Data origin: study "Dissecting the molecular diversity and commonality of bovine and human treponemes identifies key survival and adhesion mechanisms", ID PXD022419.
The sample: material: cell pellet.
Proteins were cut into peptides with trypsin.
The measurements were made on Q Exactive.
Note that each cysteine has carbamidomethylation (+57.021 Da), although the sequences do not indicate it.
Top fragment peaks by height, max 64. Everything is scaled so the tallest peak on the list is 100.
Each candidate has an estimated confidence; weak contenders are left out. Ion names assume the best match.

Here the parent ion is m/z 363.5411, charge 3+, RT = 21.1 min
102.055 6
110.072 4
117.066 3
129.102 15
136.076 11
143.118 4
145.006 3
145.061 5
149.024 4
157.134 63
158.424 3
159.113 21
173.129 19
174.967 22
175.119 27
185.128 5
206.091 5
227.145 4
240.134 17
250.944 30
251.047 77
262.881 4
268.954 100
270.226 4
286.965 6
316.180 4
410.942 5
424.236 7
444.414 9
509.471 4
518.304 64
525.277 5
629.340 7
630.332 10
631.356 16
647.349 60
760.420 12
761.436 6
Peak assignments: 102.055 immonium E | 157.134 a(2) | 175.119 y(1) | 185.128 b(2) | 424.236 y(7)++ | 518.304 y(4) | 629.340 y(5)-H2O | 647.349 y(5) | 760.420 y(6)
Best candidate: ALGSLESQKR
Chance of being right: 99%
Mods: none; Molecular formula: C45H81N15O16; Cleavages seen: 6 of 9; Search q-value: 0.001; From protein: Zn-dependent protease (HMPREF9195_00437, A0AA87NUG7); Protein positions: 328-337; Neutral mass: 1087.601 Da; Order not fixed by the main ion series: A1-L2, S7-K9